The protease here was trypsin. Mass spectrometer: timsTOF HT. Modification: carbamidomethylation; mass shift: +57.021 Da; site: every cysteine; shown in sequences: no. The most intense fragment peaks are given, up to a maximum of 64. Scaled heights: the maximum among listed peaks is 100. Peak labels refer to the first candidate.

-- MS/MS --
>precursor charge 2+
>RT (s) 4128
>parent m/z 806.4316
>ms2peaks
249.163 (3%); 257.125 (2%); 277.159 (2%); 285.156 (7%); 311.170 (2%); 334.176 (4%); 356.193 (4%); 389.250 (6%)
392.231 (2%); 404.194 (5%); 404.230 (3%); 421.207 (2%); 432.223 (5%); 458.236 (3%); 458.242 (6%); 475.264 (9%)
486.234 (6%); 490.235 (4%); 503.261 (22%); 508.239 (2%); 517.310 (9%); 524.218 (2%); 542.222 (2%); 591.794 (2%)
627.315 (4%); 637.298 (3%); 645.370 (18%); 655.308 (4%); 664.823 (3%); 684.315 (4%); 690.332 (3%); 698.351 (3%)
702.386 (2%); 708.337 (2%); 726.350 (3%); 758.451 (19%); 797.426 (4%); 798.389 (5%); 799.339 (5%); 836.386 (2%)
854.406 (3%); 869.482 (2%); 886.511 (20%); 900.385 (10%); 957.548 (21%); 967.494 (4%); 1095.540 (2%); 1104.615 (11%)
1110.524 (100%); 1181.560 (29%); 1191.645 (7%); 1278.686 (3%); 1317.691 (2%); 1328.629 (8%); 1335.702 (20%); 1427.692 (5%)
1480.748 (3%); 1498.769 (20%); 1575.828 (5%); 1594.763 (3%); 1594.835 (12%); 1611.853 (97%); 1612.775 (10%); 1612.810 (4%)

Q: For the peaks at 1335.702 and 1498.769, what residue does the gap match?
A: It works out to 163.067, which fits tyrosine (Y) (residue mass 163.063).

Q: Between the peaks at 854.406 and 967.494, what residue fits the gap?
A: Spacing 113.088 -> leucine or isoleucine (L/I), residue mass 113.084.

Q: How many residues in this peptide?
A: The peptide is 14 residues long.

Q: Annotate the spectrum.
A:
249.163	a2
277.159	b2
334.176	b3
389.250	y3
421.207	b4
490.235	b5-H2O
508.239	b5
517.310	y4
627.315	a6
637.298	b6-H2O
645.370	y5
655.308	b6
698.351	a7
708.337	b7-H2O
726.350	b7
758.451	y6
797.426	precursor-H2O^2
836.386	b8-H2O
854.406	b8
869.482	y7-NH3
886.511	y7
957.548	y8
967.494	b9
1095.540	b10
1104.615	y9
1191.645	y10
1278.686	y11
1317.691	y12-H2O
1335.702	y12
1480.748	y13-H2O
1498.769	y13
1611.853	precursor

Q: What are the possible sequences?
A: IYGSSFAQLQQTIR
Assignment confidence: firm

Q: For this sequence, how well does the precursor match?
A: Computed m/z 806.4281, giving +4.3 ppm error.

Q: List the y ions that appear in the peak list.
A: y3, y4, y5, y6, y7, y8, y9, y10, y11, y12 and y13.

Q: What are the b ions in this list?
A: b2, b3, b4, b5, b6, b7, b8, b9 and b10.

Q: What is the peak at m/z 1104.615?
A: The m/z 1104.615 peak is y9, meaning the last 9 residues (FAQLQQTIR), charge 1+.